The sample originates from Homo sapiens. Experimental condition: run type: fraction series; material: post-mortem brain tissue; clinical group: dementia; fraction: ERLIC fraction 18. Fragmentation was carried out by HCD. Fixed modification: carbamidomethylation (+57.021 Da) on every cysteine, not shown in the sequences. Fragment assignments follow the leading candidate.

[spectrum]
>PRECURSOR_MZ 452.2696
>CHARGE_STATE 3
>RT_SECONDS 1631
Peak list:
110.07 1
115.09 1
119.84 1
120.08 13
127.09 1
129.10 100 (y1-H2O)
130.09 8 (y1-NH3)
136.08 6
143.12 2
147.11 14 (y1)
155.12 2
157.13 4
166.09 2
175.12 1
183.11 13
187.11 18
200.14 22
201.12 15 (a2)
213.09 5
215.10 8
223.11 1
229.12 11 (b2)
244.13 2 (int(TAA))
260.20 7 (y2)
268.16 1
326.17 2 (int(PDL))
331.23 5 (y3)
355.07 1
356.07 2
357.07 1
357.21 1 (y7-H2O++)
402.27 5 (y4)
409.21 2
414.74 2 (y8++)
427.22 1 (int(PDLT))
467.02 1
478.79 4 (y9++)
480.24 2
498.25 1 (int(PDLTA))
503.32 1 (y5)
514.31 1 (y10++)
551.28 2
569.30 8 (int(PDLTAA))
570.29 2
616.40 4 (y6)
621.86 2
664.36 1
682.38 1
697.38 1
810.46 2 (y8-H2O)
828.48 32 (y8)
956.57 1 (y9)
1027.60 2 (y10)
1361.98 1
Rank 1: LDVAKPDLTAALK
P(correct): 99%
Formula: C61H107N15O19
Intensity explained: 65%
Protein's organism: Homo sapiens
Observed mass: 1353.787 Da